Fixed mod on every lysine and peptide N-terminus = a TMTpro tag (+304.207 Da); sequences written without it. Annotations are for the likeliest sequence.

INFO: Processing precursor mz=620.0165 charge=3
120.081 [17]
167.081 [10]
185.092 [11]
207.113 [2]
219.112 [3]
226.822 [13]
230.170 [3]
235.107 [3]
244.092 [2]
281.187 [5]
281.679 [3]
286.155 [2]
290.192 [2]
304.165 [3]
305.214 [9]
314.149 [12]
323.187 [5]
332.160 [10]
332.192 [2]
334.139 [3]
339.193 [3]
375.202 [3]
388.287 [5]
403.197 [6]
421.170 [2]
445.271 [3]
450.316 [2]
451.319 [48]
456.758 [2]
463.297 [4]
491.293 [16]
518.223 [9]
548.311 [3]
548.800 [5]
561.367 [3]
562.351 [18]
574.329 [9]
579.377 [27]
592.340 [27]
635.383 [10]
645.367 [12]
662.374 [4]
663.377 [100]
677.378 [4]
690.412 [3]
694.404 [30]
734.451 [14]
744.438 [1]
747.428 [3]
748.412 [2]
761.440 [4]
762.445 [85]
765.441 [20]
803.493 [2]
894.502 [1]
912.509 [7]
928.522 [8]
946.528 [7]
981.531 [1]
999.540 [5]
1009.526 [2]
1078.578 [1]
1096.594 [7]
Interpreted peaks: 451.32 = y1 | 579.38 = y2 | 290.19 = y2++ | 694.40 = y3 | 765.44 = y4 | 912.51 = y5 | 456.76 = y5++ | 999.54 = y6 | 1096.59 = y7 | 548.80 = y7++ | 491.29 = b1 | 592.34 = b2 | 663.38 = b3 | 762.45 = b4 | 946.53 = b6 | 561.37 = y2-H2O | 562.35 = y2-NH3 | 281.68 = y2-NH3++ | 677.38 = y3-NH3 | 339.19 = y3-NH3++ | 747.43 = y4-H2O | 748.41 = y4-NH3 | 894.50 = y5-H2O | 981.53 = y6-H2O | 1078.58 = y7-H2O | 574.33 = b2-H2O | 645.37 = b3-H2O | 744.44 = b4-H2O | 928.52 = b6-H2O | 463.30 = a1 | 635.38 = a3 | 734.45 = a4 | 167.08 = internal-PS-H2O | 185.09 = internal-PS | 207.11 = internal-SF-CO | 219.11 = internal-FA | 235.11 = internal-SF | 244.09 = internal-DQ | 314.15 = internal-PSF-H2O | 332.16 = internal-PSF | 334.14 = internal-FAD | 403.20 = internal-PSFA | 421.17 = internal-SFAD | 518.22 = internal-PSFAD | 120.08 = imm(F) | 305.21 = whole tag
Hits:
* WTAVPSFADQK - 99%
Chemical formula: C74[13C]14H134N16[15N]4O23 | Error: -0.3 ppm | Bonds covered: 10 of 10 | Protein: Maltoporin (lamB, Q6MNL8) | Protein's organism: Bdellovibrio bacteriovorus | Measured neutral mass: 1857.028 Da | Residues the ladder does not order: none

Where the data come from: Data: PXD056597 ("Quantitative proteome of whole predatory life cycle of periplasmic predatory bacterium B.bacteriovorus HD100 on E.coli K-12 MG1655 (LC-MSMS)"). Derived from Bdellovibrio bacteriovorus HD100. Conditions of this sample: strain: HD100 and K-12 MG1655; material: cell pellet; genotype: wild type; medium: Ca/HEPES buffer. The protease used was trypsin. Instrument for these spectra: Orbitrap Fusion Lumos.